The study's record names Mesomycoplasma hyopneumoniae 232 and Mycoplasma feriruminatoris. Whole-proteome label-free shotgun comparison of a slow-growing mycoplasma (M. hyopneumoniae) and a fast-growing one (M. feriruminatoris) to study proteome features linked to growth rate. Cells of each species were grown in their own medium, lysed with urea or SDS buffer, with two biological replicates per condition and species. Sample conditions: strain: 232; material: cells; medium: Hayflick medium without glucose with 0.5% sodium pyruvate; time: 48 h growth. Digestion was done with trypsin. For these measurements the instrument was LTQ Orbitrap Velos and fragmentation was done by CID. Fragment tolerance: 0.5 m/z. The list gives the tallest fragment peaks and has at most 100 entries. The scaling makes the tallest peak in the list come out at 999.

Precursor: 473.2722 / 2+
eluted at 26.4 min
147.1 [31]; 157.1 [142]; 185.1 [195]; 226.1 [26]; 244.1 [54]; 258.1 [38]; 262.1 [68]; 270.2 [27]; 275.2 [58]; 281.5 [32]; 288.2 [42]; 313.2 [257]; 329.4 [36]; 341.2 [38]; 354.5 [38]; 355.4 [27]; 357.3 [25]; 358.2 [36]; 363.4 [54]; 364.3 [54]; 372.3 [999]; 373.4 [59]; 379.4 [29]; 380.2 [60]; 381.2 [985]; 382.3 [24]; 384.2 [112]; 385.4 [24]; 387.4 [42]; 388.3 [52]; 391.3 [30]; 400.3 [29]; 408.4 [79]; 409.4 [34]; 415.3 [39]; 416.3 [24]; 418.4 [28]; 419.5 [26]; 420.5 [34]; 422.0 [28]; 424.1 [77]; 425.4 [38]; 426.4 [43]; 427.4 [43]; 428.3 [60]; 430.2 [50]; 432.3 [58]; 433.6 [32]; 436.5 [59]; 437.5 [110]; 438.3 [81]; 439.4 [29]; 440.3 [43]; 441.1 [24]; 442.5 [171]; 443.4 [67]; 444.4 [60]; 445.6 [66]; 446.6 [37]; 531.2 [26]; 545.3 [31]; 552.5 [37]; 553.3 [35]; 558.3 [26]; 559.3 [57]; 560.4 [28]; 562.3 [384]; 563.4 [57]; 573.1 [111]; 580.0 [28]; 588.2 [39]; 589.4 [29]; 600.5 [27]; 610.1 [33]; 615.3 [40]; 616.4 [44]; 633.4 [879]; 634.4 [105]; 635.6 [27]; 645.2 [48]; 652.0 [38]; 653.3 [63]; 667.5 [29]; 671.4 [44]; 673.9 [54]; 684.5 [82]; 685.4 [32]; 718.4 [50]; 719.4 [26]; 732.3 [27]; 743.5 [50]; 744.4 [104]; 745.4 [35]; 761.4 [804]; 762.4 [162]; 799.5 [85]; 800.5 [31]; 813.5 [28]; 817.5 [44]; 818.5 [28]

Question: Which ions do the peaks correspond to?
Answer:
147.1 y1
157.1 a2
185.1 b2
275.2 y2
313.2 b3
372.3 y7-18(2+)
381.2 y7(2+)
384.2 b4
385.4 b4 isotope
388.3 y3
545.3 y5-17
558.3 b6
562.3 y5
563.4 y5 isotope
615.3 y6-18
633.4 y6
634.4 y6 isotope
671.4 b7
744.4 y7-17
745.4 y7-17 isotope
761.4 y7
762.4 y7 isotope
799.5 b8
800.5 b8 isotope

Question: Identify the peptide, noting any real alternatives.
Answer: {"AIQASSIQK": "99%"}

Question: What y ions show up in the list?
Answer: y1, y2, y3, y5, y6 and y7.

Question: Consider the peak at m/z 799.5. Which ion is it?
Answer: Peak m/z 799.5 -> b8: the first 8 residues (AIQASSIQ), charge 1+.